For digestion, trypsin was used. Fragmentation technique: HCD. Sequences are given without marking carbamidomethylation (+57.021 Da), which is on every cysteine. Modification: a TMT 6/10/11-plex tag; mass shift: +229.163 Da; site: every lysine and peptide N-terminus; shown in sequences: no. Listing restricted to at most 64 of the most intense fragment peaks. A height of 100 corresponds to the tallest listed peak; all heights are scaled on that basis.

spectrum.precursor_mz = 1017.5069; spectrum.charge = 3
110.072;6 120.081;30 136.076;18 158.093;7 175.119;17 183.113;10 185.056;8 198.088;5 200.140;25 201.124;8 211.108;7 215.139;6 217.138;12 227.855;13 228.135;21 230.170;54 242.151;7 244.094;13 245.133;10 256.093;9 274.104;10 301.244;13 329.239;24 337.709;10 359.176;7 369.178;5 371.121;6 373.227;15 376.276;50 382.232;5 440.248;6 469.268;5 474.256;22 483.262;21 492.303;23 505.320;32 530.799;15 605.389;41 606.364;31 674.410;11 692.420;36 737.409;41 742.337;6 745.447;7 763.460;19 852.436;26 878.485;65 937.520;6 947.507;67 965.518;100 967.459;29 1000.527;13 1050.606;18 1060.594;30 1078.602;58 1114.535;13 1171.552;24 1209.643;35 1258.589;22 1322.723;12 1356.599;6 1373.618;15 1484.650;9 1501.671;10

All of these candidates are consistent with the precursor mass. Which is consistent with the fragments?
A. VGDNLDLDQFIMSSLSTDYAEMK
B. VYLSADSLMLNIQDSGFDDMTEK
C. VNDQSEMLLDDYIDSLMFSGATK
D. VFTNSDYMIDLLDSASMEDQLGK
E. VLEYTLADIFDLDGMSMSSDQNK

B, that is, VYLSADSLMLNIQDSGFDDMTEK.

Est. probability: 0.99
Interpreted peaks: 120.08 is immonium F | 136.08 is immonium Y | 183.11 is internal LS-H2O | 200.14 is internal LN-CO | 201.12 is internal LS | 217.14 is internal LM-CO | 228.14 is internal LN | 230.17 is tag ion | 242.15 is internal IQ | 244.09 is internal QD | 245.13 is internal LM | 256.09 is internal SAD-H2O | 274.10 is internal SAD | 301.24 is a1 | 329.24 is b1 | 359.18 is internal MLN | 376.28 is y1 | 492.30 is b2 | 505.32 is y2 | 605.39 is b3 | 606.36 is y3 | 674.41 is b4-H2O | 692.42 is b4 | 737.41 is y4 | 742.34 is y11-H2O^2 | 745.45 is b5-H2O | 763.46 is b5 | 852.44 is y5 | 878.49 is b6 | 937.52 is a7 | 947.51 is b7-H2O | 965.52 is b7 | 967.46 is y6 | 1050.61 is a8 | 1060.59 is b8-H2O | 1078.60 is b8 | 1114.54 is y7 | 1171.55 is y8 | 1209.64 is b9 | 1258.59 is y9 | 1322.72 is b10 | 1356.60 is y10-NH3 | 1373.62 is y10 | 1484.65 is y11-NH3 | 1501.67 is y11